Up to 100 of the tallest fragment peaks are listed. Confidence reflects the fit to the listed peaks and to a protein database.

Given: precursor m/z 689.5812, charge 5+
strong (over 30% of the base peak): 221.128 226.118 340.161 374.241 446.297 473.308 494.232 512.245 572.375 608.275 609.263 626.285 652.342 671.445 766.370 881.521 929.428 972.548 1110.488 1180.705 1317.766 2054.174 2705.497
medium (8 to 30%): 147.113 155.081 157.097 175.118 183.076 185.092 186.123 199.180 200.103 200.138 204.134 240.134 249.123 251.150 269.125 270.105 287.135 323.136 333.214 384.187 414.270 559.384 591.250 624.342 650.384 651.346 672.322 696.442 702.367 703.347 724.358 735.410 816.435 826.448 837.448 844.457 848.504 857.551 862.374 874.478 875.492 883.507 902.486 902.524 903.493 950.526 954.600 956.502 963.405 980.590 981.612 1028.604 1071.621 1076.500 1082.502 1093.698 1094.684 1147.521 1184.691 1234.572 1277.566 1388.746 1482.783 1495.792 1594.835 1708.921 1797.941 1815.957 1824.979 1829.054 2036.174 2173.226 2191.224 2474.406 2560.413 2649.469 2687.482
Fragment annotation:
* 147.11 = y1
* 333.21 = y3
* 446.30 = y4
* 559.38 = y5
* 696.44 = y6
* 881.52 = y8
* 980.59 = y9
* 1180.71 = y11
* 1317.77 = y12
* 1829.05 = y17
* 2054.17 = y19
* 2191.22 = y20
* 2474.41 = y23
* 883.51 = y25+++
* 2705.50 = y26
* 902.52 = y26+++
* 200.10 = b2
* 287.14 = b3
* 384.19 = b4
* 512.25 = b5
* 626.29 = b6
* 650.38 = y12-H2O++
* 2036.17 = y19-H2O
* 2173.23 = y20-H2O
* 2687.48 = y26-H2O
* 183.08 = b2-NH3
* 269.13 = b3-H2O
* 270.11 = b3-NH3
* 494.23 = b5-H2O
* 608.28 = b6-H2O
* 609.26 = b6-NH3
* 340.16 = int PQN
Leading candidate: QASPQNLGSSGLLHPQTSPLLHSLVGQHILSVK
Estimated probability: 99%
Not ruled out: -
Formula: C152H251N45O46 | Precursor mass error: +0.3 ppm | Share of listed intensity explained: 40% | Bond coverage: 20 of 32 | Observed mass: 3442.870 Da

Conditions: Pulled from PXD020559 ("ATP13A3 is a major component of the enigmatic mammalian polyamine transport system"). Sample species: Cricetulus griseus. Recorded for this sample: strain: CHO cells; material: cells; extract: membrane fraction. Peptides were produced with trypsin as the protease. Data were collected on Q Exactive HF. Peaks come from MaxQuant's processed lists, in which most multiply charged fragments are given as 1+.